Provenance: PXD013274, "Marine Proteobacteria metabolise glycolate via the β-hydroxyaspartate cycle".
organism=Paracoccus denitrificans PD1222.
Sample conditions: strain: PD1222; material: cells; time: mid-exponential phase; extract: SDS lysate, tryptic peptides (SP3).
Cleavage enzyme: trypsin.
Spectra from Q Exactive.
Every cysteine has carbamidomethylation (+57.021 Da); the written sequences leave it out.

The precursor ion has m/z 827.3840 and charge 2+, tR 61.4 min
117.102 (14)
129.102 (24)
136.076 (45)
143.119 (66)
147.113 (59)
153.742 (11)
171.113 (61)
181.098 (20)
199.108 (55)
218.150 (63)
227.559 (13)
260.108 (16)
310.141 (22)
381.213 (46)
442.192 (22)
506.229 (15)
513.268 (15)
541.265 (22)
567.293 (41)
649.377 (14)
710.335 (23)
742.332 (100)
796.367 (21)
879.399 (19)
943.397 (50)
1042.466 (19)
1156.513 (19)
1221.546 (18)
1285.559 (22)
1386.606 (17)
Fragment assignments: y(1)+ +K 147.113 | y(2)+ +A 218.150 | y(3)+ +Y 381.213 | y(4)+ +W 567.293 | y(6)+ +ND 796.367 | y(7)+ +M[Oxidation] 943.397 | y(8)+ +V 1042.466 | y(9)+ +N 1156.513 | y(10)+ +E 1285.559 | y(11)+ +T 1386.606 | y(12)++ +P 742.332 | b(2)+ +GL 171.113 | y(1)-H2O+ 129.102 | y(7)-CH4SO+ 879.399 | y(12)-CH4SO++ 710.335 | a(2)+ 143.119 | internal PT-H2O 181.098 | internal PT 199.108 | internal PTEN 442.192 | internal PTENV 541.265 | Imm-Y 136.076
ID: GLPTENVM[Oxidation]NDWYAK
Conf.: 99%
Alternative assignments: n/a
PTMs: oxidation on M8
Molecular formula: C73H108N18O24S
Monoisotopic mass: 1652.7505 Da
Precursor error: +1.8 ppm
Matched intensity: 85%
Bonds covered: 11 of 13
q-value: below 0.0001
Neutral mass: 1652.753 Da
Stretches of unproven order: G1-L2, N9-D10